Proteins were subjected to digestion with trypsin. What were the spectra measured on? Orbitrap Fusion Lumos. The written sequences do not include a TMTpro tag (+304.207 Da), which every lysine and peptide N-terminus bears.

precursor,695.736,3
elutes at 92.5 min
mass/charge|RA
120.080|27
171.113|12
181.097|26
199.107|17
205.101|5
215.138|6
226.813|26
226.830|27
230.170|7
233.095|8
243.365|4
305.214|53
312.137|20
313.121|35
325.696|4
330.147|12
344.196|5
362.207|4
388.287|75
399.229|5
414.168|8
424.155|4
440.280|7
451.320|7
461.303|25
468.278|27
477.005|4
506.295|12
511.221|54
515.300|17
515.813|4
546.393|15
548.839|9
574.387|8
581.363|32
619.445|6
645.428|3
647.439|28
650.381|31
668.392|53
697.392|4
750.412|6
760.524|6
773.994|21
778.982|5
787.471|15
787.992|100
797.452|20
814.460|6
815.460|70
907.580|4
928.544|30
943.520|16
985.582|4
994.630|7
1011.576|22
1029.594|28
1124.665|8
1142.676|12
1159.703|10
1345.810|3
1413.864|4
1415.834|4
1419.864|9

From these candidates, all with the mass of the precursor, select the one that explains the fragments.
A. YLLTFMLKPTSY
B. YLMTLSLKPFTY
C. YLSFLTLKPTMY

Answer: C

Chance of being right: 99%
Fragment assignments:
787.992 → b8^2+
815.460 → b4
511.221 → y4
668.392 → b3
305.214 → whole tag
313.121 → y2
581.363 → b2
650.381 → b3-H2O
928.544 → b5
647.439 → int(TLK)
1029.594 → b6
468.278 → b1
120.080 → imm. F
181.097 → int(PT-H2O)
1011.576 → b6-H2O
797.452 → b4-H2O
312.137 → int(PTM-H2O)
199.107 → int(PT)
943.520 → y5
787.471 → a4
546.393 → int(LK)
171.113 → int(PT-CO)
1142.676 → b7
330.147 → int(PTM)
414.168 → y3
1124.665 → b7-H2O
233.095 → int(TM)
440.280 → a1
760.524 → int(LTLK)
215.138 → int(LT)
778.982 → b8-H2O^2+
344.196 → int(FLT-H2O)
205.101 → int(TM-CO)
362.207 → int(FLT)